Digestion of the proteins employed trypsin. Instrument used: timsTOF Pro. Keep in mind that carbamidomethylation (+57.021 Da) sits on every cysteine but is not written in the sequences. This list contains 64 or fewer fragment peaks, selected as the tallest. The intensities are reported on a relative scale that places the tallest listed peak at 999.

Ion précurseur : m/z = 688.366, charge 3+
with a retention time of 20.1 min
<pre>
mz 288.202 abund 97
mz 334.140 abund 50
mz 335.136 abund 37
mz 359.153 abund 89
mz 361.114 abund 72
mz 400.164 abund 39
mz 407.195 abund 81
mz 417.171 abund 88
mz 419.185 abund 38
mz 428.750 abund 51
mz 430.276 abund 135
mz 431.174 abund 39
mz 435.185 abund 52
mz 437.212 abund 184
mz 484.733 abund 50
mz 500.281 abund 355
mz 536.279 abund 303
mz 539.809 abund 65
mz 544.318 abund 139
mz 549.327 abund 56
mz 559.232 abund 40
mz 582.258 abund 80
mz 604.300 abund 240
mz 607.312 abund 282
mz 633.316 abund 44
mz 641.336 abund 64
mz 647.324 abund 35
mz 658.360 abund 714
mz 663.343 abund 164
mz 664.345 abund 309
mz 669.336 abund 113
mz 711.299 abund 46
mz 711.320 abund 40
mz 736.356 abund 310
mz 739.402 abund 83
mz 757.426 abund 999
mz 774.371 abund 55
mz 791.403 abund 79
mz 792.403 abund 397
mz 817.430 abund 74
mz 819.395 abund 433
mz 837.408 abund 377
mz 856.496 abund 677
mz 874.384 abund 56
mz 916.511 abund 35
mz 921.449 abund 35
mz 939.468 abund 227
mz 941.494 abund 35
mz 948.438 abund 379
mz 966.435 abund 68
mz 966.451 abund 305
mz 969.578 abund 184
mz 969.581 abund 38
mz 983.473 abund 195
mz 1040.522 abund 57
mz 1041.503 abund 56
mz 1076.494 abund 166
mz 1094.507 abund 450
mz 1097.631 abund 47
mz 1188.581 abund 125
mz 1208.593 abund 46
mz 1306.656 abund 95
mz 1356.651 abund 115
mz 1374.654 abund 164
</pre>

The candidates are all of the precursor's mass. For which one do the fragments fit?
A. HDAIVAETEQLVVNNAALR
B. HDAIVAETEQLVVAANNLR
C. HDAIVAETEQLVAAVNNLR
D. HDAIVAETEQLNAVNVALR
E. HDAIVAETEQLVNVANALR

HDAIVAETEQLVVNNAALR, option A.

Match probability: 0.99
Fragment annotation: 288.202 -> y_2 | 359.153 -> internal-TEQ | 428.750 -> y_8^2 | 430.276 -> y_4 | 431.174 -> internal-AETE | 437.212 -> b_4 | 536.279 -> b_5 | 544.318 -> y_5 | 549.327 -> y_10^2 | 604.300 -> b_11^2 | 607.312 -> b_6 | 641.336 -> y_6-NH3 | 658.360 -> y_6 | 736.356 -> b_7 | 757.426 -> y_7 | 819.395 -> b_8-H2O | 837.408 -> b_8 | 856.496 -> y_8 | 948.438 -> b_9-H2O | 966.451 -> b_9 | 969.581 -> y_9 | 1076.494 -> b_10-H2O | 1094.507 -> b_10 | 1097.631 -> y_10 | 1306.656 -> b_12
Probably co-isolated: EGFTFQYPDIR, charge 2, m/z 686.83; its peaks: 334.140 -> b_3 | 435.185 -> b_4 | 500.281 -> y_4 | 663.343 -> y_5 | 791.403 -> y_6